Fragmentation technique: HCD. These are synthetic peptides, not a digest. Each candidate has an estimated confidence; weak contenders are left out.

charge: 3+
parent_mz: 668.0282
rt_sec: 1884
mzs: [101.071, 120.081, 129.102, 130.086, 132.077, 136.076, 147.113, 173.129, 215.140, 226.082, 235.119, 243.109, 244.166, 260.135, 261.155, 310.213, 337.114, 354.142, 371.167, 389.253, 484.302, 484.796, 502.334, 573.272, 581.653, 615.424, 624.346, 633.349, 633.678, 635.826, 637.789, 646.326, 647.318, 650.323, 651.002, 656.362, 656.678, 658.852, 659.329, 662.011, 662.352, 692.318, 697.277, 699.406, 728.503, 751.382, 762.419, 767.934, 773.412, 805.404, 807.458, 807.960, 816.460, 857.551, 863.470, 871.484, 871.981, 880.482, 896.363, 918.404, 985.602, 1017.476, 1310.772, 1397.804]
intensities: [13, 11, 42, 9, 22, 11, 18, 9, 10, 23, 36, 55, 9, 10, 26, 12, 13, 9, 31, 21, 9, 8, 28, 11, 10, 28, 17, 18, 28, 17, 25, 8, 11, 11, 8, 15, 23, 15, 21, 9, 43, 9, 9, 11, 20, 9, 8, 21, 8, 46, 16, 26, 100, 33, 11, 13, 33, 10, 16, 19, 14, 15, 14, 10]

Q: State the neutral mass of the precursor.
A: Neutral mass: 2001.063 Da; formula: (m/z − 1.00728) × 3.

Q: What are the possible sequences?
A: NQQPHSPEVQELLLKNK
Reliability: 0.99

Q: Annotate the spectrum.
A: Imm-Q = 101.071 | y1-H2O = 129.102 | y1-NH3 = 130.086 | y1 = 147.113 | b2-NH3 = 226.082 | internal PH = 235.119 | b2 = 243.109 | y2 = 261.155 | b3-NH3 = 354.142 | b3 = 371.167 | y3 = 389.253 | y8-H2O++ = 484.302 | y8-NH3++ = 484.796 | y4 = 502.334 | b10++ = 573.272 | y5 = 615.424 | b11++ = 637.789 | internal PHSPEV = 647.318 | prec-NH3+++ = 662.352 | b6 = 692.318 | y12++ = 699.406 | y6 = 728.503 | y13++ = 767.934 | y14-H2O++ = 807.458 | y14-NH3++ = 807.960 | y14++ = 816.460 | y7 = 857.551 | y15-H2O++ = 871.484 | y15-NH3++ = 871.981 | y15++ = 880.482 | b8 = 918.404 | y8 = 985.602 | b9 = 1017.476 | y11 = 1310.772 | y12 = 1397.804